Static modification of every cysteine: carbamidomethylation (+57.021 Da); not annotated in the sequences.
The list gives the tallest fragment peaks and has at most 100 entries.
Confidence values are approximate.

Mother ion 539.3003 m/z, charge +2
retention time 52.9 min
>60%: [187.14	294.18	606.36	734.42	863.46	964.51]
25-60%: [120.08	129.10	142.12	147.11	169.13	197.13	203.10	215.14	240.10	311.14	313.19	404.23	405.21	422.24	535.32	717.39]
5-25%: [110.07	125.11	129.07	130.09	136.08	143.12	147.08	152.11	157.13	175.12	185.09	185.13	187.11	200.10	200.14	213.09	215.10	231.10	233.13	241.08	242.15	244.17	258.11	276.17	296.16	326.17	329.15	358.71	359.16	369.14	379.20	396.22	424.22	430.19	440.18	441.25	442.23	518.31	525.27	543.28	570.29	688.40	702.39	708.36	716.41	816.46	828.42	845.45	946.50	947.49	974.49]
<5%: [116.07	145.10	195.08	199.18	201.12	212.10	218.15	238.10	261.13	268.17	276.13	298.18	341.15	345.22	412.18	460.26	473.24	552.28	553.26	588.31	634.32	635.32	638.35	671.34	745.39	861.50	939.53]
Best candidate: LTEQALQFK
Estimated probability: 0.99
Formula: C49H80N12O15
Precursor mass error: -0.5 ppm
Cleavages seen: 8 of 8
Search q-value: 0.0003
Peak labels:
  187.14 a2
  863.46 y7
  606.36 y5
  964.51 y8
  734.42 y6
  294.18 y2
  197.13 b2-H2O
  535.32 y4
  215.14 b2
  717.39 y6-NH3
  422.24 y3
  147.11 y1
  405.21 y3-NH3
  129.10 y1-H2O
  311.14 internal EQA-H2O
  404.23 y3-H2O
  313.19 internal QAL
  240.10 internal EQ-H2O
  120.08 immonium F
  203.10 internal TE-CO
  845.45 y7-H2O
  231.10 internal TE
  130.09 y1-NH3
  157.13 internal AL-CO
  326.17 b3-H2O
  242.15 internal LQ
  258.11 internal EQ
  329.15 internal EQA
  430.19 internal TEQA
  213.09 internal TE-H2O
  185.13 internal AL
  359.16 internal TEQ
  543.28 b5
  947.49 y8-NH3
  525.27 b5-H2O
  441.25 internal QALQ
  200.10 internal QA
  946.50 y8-H2O
  442.23 internal EQAL
  276.17 y2-H2O
  276.13 internal QF
  268.17 y4(2+)
  460.26 internal ALQF
  341.15 internal TEQ-H2O
  638.35 b6-H2O

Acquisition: This one is from Dehalobacter restrictus. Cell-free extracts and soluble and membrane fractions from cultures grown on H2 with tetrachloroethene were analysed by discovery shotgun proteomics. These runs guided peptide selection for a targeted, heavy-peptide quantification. Digestion: trypsin. Instrument: Orbitrap Exploris 480, HCD.